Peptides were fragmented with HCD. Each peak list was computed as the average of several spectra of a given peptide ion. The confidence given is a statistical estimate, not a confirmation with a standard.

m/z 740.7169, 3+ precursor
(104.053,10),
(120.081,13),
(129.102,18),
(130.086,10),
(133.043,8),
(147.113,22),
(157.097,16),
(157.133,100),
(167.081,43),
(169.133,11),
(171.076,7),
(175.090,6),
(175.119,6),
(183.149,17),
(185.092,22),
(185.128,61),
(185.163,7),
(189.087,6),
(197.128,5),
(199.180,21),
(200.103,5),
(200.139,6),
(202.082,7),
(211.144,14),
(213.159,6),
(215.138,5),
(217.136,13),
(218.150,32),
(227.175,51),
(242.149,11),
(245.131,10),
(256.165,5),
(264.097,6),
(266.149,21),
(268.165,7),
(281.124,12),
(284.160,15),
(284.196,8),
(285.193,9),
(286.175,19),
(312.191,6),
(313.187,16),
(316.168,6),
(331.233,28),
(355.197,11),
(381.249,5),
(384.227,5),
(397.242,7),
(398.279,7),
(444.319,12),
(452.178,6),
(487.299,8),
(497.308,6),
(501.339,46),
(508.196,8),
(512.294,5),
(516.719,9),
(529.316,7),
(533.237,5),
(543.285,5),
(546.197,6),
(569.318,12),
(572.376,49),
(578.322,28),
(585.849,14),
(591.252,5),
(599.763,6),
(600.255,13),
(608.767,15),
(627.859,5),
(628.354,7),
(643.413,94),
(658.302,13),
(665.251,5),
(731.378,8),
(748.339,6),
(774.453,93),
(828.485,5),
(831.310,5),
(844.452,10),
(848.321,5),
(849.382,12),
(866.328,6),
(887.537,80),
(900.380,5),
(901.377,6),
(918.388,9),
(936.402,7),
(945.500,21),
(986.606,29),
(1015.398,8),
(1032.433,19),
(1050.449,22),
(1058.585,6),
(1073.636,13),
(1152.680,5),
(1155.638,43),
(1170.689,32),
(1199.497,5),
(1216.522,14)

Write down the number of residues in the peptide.
A total of 22 residues.

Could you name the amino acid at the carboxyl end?
That is lysine (K).

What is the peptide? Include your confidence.
#1 AITSC(+57.02)TNTSNPSVLMAAGLLAK - 99%

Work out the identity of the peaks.
157.133: a2; 643.413: y7; 774.453: y8; 887.537: y9; 185.128: b2; 227.175: int. LL; 572.376: y6; 501.339: y5; 167.081: int. PS-18; 218.150: y2; 1170.689: y12; 986.606: y10; 331.233: y3; 1050.449: b10; 147.113: y1; 185.092: int. PS; 199.180: int. LL-28; 266.149: int. PSV-18; 286.175: b3; 1032.433: b10-18; 129.102: y1-18; 313.187: int. AAGL; 157.097: int. PS-28; 284.160: int. PSV; 1216.522: b12-18; 585.849: y12^2+; 217.136: int. LM-28; 1073.636: y11; 444.319: y4; 849.382: b8; 242.149: int. AGL; 355.197: b4-18; 245.131: int. LM; 844.452: y17^2+; 130.086: y1-17; 104.053: imm. M; 133.043: imm. C(cam); 284.196: int. GLL; 185.163: int. VL-28; 171.076: int. TS-18; 268.165: b3-18; 936.402: b9; 202.082: int. SN; 397.242: int. PSVL; 200.139: y2-18; 189.087: int. TS; 316.168: int. LMA; 213.159: int. VL; 533.237: b5; 197.128: int. IT-18; 200.103: int. AAG; 1152.680: y12-18; 215.138: int. IT

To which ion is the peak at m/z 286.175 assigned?
m/z 286.175 is due to b3, that is, the first 3 residues (AIT), charge 1+.

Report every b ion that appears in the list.
b2, b3, b5, b8, b9 and b10.

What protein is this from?
Aconitate hydratase A (acnA, P25516), residues 431 to 452.

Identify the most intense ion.
The annotation at m/z 157.133 is a2, which stands for the first 2 residues (AI), charge 1+, minus CO.